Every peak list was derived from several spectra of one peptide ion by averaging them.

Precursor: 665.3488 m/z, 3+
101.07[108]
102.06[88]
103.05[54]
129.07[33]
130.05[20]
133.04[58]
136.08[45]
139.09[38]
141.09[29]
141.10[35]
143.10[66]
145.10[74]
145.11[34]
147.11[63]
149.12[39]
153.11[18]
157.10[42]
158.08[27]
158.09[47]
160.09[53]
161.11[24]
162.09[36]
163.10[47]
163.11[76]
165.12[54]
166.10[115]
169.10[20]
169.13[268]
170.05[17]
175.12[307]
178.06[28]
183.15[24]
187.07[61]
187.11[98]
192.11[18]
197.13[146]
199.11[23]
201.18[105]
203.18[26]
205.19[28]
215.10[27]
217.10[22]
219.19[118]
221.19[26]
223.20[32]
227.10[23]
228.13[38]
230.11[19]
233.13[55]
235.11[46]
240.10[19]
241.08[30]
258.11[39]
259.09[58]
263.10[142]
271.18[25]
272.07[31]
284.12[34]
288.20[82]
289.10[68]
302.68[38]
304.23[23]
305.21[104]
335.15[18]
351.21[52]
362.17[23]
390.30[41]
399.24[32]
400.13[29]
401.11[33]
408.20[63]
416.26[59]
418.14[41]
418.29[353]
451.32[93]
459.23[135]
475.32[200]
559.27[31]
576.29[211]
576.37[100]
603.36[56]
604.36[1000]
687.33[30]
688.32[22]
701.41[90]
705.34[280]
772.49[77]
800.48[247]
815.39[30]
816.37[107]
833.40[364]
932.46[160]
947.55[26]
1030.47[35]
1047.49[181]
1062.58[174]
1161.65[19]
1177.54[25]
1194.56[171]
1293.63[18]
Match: [iTRAQ8plex]-LGEPVFDVQEC[Carbamidomethyl]QIR
Match confidence: almost certain
Lower-ranked matches: none
Modified residues: an iTRAQ 8-plex tag on the N-terminus and carbamidomethylation on C11
Calculated mass: 1993.0246 Da
Matched intensity: 76%
Protein match: DNA-directed RNA polymerase subunit beta (rpoB, P0A8V2)
Protein positions: 75-88
Order not shown by the fragments: none
Ions assigned:
- y1, 175.12
- y2, 288.20
- y3, 416.26
- y4, 576.29
- y5, 705.34
- y6, 833.40
- y7, 932.46
- y8, 1047.49
- y9, 1194.56
- y10, 1293.63
- b1, 418.29
- b2, 475.32
- b3, 604.36
- b4, 701.41
- b5, 800.48
- b6, 947.55
- b7, 1062.58
- b8, 1161.65
- y1-NH3, 158.09
- y2-NH3, 271.18
- y3-NH3, 399.24
- y4-NH3, 559.27
- y5-H2O, 687.33
- y5-NH3, 688.32
- y6-H2O, 815.39
- y6-NH3, 816.37
- y6-H2O²⁺, 408.20
- y8-NH3, 1030.47
- y9-NH3, 1177.54
- a1, 390.30
- a3, 576.37
- a5, 772.49
- int. PV-CO, 169.13
- int. GE, 187.07
- int. DV-CO, 187.11
- int. PV, 197.13
- int. EP-CO, 199.11
- int. DV, 215.10
- int. EP, 227.10
- int. VQ, 228.13
- int. QE-CO, 230.11
- int. FD-CO, 235.11
- int. QE-H2O, 240.10
- int. QE, 258.11
- int. FD, 263.10
- int. GEP, 284.12
- int. C[Carbamidomethyl]Q, 289.10
- int. VFD, 362.17
- int. QEC[Carbamidomethyl]-H2O, 400.13
- int. QEC[Carbamidomethyl], 418.14
- int. PVFD, 459.23
- imm Q, 101.07
- imm E, 102.06
- imm C(cam), 133.04
- intact tag, 305.21

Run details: Sample: Escherichia coli. Frag. method: HCD.